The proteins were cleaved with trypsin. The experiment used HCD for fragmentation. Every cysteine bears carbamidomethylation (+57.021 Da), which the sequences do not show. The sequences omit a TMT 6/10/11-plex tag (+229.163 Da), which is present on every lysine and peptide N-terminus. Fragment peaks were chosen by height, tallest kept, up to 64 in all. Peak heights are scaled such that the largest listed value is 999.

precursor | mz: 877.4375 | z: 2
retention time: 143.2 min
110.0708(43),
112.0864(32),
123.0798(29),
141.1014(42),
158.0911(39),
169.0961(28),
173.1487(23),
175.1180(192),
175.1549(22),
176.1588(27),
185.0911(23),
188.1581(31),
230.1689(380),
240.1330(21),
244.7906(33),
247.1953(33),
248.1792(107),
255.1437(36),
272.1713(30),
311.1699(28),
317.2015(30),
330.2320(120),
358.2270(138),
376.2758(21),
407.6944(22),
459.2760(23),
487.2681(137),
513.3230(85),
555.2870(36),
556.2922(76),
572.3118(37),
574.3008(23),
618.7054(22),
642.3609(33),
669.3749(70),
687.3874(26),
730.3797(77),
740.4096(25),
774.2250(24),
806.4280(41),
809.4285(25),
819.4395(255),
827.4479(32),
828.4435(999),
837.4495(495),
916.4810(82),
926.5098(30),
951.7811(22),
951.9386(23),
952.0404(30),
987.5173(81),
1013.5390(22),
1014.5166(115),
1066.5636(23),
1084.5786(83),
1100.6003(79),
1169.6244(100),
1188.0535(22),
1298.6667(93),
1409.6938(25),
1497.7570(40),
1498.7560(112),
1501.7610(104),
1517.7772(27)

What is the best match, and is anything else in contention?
{"QES[Phospho]LASVSAPAAASR": 0.99}

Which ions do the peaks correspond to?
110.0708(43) n/a,
112.0864(32) imm. R-NH3,
123.0798(29) n/a,
141.1014(42) internal AP-CO,
158.0911(39) y_1-NH3,
169.0961(28) internal AP,
173.1487(23) n/a,
175.1180(192) y_1,
175.1549(22) n/a,
176.1588(27) n/a,
185.0911(23) n/a,
188.1581(31) n/a,
230.1689(380) intact tag,
240.1330(21) internal APA,
244.7906(33) n/a,
247.1953(33) n/a,
248.1792(107) n/a,
255.1437(36) n/a,
272.1713(30) n/a,
311.1699(28) internal APAA,
317.2015(30) n/a,
330.2320(120) a_1,
358.2270(138) b_1,
376.2758(21) n/a,
407.6944(22) n/a,
459.2760(23) a_2,
487.2681(137) b_2,
513.3230(85) n/a,
555.2870(36) y_6-NH3,
556.2922(76) b_3-H3PO4,
572.3118(37) y_6,
574.3008(23) n/a,
618.7054(22) n/a,
642.3609(33) n/a,
669.3749(70) b_4-H3PO4,
687.3874(26) n/a,
730.3797(77) y_8,
740.4096(25) b_5-H3PO4,
774.2250(24) n/a,
806.4280(41) n/a,
809.4285(25) n/a,
819.4395(255) n/a,
827.4479(32) b_6-H3PO4,
828.4435(999) precursor-H3PO4++,
837.4495(495) n/a,
916.4810(82) y_10,
926.5098(30) b_7-H3PO4,
951.7811(22) n/a,
951.9386(23) n/a,
952.0404(30) n/a,
987.5173(81) y_11,
1013.5390(22) b_8-H3PO4,
1014.5166(115) n/a,
1066.5636(23) n/a,
1084.5786(83) b_9-H3PO4,
1100.6003(79) y_12,
1169.6244(100) y_13-H3PO4,
1188.0535(22) n/a,
1298.6667(93) y_14-H3PO4,
1409.6938(25) n/a,
1497.7570(40) n/a,
1498.7560(112) n/a,
1501.7610(104) n/a,
1517.7772(27) n/a

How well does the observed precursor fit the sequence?
Compared with the calculated m/z (877.4378), the error amounts to -0.3 ppm.

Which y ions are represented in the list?
y1, y6, y8, y10, y11 and y12.

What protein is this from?
Uncharacterized protein (CHLRE_16g682850v5, A0A2K3CUY1), residues 531 to 545.